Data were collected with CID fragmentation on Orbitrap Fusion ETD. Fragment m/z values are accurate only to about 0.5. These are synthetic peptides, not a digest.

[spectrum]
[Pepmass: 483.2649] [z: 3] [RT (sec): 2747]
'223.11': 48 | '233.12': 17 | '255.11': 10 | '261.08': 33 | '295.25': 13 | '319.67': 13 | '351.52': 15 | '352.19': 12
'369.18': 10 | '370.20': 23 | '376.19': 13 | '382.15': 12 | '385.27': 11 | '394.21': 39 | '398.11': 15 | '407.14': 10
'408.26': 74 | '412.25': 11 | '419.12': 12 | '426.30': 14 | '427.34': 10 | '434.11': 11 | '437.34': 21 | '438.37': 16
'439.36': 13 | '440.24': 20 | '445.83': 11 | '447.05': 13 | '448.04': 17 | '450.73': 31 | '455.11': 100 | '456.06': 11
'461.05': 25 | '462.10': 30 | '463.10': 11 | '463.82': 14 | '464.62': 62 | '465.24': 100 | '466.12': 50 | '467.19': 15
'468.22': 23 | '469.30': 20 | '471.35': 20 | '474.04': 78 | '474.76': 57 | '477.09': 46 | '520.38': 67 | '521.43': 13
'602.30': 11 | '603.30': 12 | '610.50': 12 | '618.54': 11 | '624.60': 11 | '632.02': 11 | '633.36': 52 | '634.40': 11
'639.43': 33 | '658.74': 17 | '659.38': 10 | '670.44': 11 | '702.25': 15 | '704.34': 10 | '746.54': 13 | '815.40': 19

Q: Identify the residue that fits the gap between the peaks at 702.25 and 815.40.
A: Measured gap 113.15 versus residue mass 113.08: a match to leucine or isoleucine (L/I).

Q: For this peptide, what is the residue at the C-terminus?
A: Leucine or isoleucine, L/I.

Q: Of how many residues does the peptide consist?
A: 12 residues in total.

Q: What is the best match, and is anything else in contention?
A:
#1 AVHSC(+57.02)M(+15.99)ILLKFL - 0.99

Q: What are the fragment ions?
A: y3 = 407.14; b7^2 = 408.26; b8^2 = 464.62; y4 = 520.38; y5 = 633.36; y5+i = 634.40; y10^2 = 639.43; b6 = 702.25; y6 = 746.54; b7 = 815.40

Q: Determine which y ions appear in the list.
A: y3, y4, y5, y6 and y10.